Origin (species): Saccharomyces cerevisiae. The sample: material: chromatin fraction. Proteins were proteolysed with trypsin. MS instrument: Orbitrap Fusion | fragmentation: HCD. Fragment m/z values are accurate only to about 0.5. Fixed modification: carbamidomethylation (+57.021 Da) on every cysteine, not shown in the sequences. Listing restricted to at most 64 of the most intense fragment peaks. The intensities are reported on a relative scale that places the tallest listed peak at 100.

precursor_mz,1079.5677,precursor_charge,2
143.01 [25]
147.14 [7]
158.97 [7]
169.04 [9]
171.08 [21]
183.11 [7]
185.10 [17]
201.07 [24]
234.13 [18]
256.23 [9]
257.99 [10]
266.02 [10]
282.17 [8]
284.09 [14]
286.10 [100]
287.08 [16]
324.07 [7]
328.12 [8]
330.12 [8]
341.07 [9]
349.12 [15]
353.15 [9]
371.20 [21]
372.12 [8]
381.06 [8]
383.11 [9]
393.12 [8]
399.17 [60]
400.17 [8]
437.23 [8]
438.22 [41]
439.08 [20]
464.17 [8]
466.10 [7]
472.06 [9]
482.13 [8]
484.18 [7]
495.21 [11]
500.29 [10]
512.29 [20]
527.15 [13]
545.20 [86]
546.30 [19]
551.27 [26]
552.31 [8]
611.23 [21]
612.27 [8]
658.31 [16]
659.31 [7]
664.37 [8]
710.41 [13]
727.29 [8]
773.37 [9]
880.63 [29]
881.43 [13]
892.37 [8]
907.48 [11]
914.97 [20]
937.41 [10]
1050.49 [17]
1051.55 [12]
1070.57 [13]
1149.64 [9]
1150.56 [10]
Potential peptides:
1) GLDIPSVDIVVNYDIPVDSK, probability 99%
Mods: none
Precursor mass error: +0.2 ppm
Explained intensity: 51%
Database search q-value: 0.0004
From protein: ATP-dependent rRNA helicase RRP3 (RRP3, P38712)
Protein positions: 384-403
Protein's organism: Saccharomyces cerevisiae
Measured neutral mass: 2157.121 Da
Residues whose order the peaks leave open: G1-L2, P5-V10, N12-Y13, P16-V17
Peaks accounted for: {"143.01": "a2", "147.14": "y1", "171.08": "b2", "234.13": "y2", "286.10": "b3", "349.12": "y3", "371.20": "a4", "381.06": "b4-18", "399.17": "b4", "400.17": "b4 isotope", "545.20": "y5", "546.30": "y5 isotope", "658.31": "y6", "659.31": "y6 isotope", "664.37": "b7-18", "773.37": "y7", "880.63": "y16^2", "892.37": "b9-18", "1050.49": "y9", "1051.55": "y9 isotope", "1070.57": "precursor-18^2", "1149.64": "y10"}